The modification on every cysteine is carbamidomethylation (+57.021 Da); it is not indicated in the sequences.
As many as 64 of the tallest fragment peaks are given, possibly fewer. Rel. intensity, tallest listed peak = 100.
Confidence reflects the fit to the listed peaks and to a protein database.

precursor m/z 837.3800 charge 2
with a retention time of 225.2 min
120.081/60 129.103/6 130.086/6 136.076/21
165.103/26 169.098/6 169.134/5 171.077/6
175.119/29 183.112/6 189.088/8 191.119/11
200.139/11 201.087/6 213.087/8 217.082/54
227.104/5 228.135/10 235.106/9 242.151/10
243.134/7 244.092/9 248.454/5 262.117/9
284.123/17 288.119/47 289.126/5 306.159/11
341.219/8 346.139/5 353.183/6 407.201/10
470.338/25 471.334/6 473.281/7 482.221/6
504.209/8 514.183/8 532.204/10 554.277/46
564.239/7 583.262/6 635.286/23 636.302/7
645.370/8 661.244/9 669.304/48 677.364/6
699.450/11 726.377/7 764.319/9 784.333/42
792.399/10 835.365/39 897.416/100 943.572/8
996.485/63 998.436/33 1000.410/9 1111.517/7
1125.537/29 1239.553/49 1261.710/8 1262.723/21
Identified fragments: y1 +R (175.119), y3 +MT (407.201), y4 +F (554.277), y5 +D (669.304), y6 +D (784.333), y7 +I (897.416), y8 +V (996.485), y9 +E (1125.537), y10 +N (1239.553), b2 +TD (217.082), b3 +A (288.119), b5-NH3 (532.204), b6-NH3 (661.244), a2 (189.088), internal NE (244.092), internal FN (262.117), imm(F) (120.081)
Top hit: TDAFNEVIDDFMTR (99%)
Mods: none
Error: +3.1 ppm
From protein: Sterol 26-hydroxylase, mitochondrial (CYP27A1, Q02318)
Residues: 175-188
Taxon: Homo sapiens
Measured neutral mass: 1672.745 Da

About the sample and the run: Sample from Homo sapiens. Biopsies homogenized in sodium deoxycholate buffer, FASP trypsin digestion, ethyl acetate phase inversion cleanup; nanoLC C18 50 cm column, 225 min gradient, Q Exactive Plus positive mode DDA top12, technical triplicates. Experimental condition: material: colon mucosa biopsy (sigmoid); clinical group: ulcerative colitis (non-inflamed tissue); method: nanoLC C18, Q Exactive Plus, positive DDA, label-free. Fragmentation technique: HCD.